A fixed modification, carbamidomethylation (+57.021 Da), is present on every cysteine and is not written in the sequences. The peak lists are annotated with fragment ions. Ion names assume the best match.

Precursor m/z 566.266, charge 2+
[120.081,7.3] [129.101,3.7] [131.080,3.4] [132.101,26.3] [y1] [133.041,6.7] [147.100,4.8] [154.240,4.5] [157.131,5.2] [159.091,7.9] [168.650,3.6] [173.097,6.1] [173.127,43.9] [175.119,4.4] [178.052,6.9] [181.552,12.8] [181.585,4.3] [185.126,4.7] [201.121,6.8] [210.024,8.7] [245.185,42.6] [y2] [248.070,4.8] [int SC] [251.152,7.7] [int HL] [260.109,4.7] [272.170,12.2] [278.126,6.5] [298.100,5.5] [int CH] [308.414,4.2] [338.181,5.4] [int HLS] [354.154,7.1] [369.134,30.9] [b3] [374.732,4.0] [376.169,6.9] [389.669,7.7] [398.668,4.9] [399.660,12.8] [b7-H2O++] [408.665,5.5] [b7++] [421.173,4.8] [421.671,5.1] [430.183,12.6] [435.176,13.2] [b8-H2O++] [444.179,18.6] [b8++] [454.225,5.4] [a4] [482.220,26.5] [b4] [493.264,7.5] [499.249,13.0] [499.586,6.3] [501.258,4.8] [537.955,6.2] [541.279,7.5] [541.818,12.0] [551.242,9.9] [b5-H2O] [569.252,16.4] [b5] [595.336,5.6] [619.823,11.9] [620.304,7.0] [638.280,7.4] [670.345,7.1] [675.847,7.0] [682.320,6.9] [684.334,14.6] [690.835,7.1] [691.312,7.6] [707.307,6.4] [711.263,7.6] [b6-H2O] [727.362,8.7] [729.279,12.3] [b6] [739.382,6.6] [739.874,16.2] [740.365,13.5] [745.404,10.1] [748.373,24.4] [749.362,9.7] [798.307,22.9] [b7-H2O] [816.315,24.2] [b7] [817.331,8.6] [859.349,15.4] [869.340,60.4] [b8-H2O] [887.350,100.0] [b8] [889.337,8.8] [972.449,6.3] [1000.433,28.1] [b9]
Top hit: ACHLSCSALL
Posterior probability: 99%
Modified residues: only the fixed ones
Chemical formula: C46H78N14O15S2
Intensity explained: 49%
Species: Homo sapiens
Measured neutral mass: 1130.517 Da

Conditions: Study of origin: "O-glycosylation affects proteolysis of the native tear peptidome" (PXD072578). The sample was taken from Homo sapiens. Sample conditions: material: tear fluid; extract: endogenous peptides (10 kDa filtrate). Data were acquired on peptides that had not been treated with a protease. Mass spectrometer Orbitrap Eclipse, fragmentation HCD.